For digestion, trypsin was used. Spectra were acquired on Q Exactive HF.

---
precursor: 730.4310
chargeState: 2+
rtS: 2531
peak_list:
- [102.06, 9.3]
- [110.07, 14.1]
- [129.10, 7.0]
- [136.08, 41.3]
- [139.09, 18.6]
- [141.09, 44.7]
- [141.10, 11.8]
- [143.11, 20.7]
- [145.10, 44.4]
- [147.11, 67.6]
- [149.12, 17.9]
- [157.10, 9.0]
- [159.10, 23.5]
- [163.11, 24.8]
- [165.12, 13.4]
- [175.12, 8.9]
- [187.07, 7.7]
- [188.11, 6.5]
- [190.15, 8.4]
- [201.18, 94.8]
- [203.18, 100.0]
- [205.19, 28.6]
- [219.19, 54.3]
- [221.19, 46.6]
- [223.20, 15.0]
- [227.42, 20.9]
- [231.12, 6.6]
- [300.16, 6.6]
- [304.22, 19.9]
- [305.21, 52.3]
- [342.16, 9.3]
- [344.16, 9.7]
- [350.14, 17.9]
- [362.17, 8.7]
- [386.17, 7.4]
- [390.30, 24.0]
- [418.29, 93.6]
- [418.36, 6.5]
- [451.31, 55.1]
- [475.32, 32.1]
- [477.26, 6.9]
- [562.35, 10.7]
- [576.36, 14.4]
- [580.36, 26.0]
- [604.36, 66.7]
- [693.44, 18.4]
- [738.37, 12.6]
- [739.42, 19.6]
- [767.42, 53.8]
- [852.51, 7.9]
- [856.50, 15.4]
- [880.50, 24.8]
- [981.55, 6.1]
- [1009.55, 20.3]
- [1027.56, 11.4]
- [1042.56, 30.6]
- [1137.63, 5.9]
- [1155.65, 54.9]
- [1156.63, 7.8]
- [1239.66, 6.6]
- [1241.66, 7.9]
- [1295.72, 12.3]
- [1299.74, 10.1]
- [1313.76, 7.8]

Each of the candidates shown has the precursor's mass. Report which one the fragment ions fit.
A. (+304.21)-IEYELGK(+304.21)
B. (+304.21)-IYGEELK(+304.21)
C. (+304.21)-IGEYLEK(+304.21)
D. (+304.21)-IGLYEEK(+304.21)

The answer is C.

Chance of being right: 0.99
Explained peaks: 451.31 = y1, 580.36 = y2, 693.44 = y3, 856.50 = y4, 1042.56 = y6, 418.29 = b1, 475.32 = b2, 604.36 = b3, 767.42 = b4, 880.50 = b5, 1009.55 = b6, 562.35 = y2-H2O, 390.30 = a1, 576.36 = a3, 739.42 = a4, 852.51 = a5, 981.55 = a6, 350.14 = GEY internal, 102.06 = imm(E), 136.08 = imm(Y), 305.21 = whole tag